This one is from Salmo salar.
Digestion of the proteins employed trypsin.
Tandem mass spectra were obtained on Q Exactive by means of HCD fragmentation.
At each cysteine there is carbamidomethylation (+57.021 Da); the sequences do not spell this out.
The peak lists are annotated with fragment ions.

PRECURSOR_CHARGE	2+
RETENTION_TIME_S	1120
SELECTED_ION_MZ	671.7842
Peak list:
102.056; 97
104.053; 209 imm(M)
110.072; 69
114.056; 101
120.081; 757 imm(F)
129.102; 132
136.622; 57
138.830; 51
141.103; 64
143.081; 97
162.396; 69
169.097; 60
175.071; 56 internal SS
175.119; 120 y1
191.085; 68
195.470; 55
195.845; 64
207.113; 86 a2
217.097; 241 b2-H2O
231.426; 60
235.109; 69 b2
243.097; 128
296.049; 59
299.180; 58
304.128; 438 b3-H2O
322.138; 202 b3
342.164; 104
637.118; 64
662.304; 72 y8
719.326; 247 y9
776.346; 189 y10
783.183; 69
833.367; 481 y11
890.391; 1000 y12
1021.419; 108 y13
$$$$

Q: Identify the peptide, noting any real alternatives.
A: FSSMGGGGGGGGGAMR, confident

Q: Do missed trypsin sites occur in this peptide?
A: None.

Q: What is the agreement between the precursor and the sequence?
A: The computed m/z is 671.7850; the error is therefore -1.2 ppm.

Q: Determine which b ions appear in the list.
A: b2 and b3.